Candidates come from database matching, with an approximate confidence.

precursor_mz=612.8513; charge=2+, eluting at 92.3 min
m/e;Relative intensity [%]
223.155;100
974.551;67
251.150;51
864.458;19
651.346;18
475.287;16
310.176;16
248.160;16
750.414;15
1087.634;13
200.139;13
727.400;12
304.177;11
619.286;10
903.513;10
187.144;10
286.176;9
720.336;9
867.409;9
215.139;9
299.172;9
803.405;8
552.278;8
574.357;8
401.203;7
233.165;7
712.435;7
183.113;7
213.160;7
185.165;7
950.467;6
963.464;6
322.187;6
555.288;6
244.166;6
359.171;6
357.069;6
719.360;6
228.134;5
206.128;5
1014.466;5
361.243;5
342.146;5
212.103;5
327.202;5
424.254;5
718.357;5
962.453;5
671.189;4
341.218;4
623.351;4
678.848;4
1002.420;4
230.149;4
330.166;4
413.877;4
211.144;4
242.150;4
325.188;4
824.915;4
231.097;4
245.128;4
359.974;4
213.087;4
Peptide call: HIATEVVNITK, high, 99%
Monoisotopic mass: 1223.6874 Da; Precursor error: +0.5 ppm; Backbone bonds with an ion: 8 of 10; Protein match: ATP phosphoribosyltransferase (hisG, Q8KB10); Residues: 121-131; Species: Chlorobaculum tepidum; Observed mass: 1223.688 Da; Order not shown by the fragments: T4-E5, T10-K11
Labelled peaks: {"internal IT-CO": 187.144, "internal NI-CO": 200.139, "internal TE-H2O": 213.087, "internal IT": 215.139, "a2": 223.155, "internal NI": 228.134, "y2-H2O": 230.149, "internal TE": 231.097, "y2": 248.160, "b2": 251.150, "internal IAT": 286.176, "b3-H2O": 304.177, "b3": 322.187, "internal VNI": 327.202, "internal TEV": 330.166, "y3": 361.243, "internal ATEV": 401.203, "y4": 475.287, "b5": 552.278, "y5": 574.357, "a6": 623.351, "b6": 651.346, "b7": 750.414, "b8": 864.458, "y8": 903.513, "y9": 974.551, "y10": 1087.634}
Probably mixed in: NPFFTPAM(ox)ER [z=2] - b2 212.103, b3 359.171, y5 619.286, y6 720.336, y8 1014.466

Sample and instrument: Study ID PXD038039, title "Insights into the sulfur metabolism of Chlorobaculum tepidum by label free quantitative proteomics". Material from Chlorobaculum tepidum TLS was analysed. Recorded for this sample: material: whole cell lysate; time: 40 hours post incubation. Protein digestion was performed with trypsin. Precursors were fragmented using HCD.